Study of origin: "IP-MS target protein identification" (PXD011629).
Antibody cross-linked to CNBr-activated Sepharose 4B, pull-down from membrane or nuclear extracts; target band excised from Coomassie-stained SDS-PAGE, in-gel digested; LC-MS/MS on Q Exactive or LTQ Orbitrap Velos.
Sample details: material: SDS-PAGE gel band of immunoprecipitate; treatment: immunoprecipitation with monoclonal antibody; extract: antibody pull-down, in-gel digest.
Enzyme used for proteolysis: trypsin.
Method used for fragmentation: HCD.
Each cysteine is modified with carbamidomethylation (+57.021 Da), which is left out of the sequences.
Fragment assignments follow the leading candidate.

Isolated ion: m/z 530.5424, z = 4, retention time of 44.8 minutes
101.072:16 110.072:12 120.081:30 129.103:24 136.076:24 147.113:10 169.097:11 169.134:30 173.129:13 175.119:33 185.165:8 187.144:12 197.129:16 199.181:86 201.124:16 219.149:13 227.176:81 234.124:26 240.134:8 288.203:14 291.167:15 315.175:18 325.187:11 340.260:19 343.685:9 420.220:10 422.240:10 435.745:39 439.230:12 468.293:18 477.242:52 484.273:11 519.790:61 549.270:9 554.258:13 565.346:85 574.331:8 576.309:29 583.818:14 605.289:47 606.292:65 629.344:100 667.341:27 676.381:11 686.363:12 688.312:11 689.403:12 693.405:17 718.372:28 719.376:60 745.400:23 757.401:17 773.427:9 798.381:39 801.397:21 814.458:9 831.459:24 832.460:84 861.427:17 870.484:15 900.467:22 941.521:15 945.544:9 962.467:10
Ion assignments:
175.119  y1
288.203  y2
629.344  y5
315.175  y5++
757.401  y6
422.240  b5
583.818  b13++
468.293  y4-CH4SO
565.346  y5-CH4SO
693.405  y6-CH4SO
101.072  a2
110.072  immonium H
First choice: AGPPVPASHIAPAPVQPPM(+15.99)IR
Certainty: highly likely
Also possible: -
Modified residues: oxidation on M19
Calculated monoisotopic mass: 2118.1408 Da
Error: -0.2 ppm
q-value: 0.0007
Species: Homo sapiens
Observed mass: 2118.140 Da
Order not shown by the fragments: A1-V5, P6-A13, P14-V15, P17-M19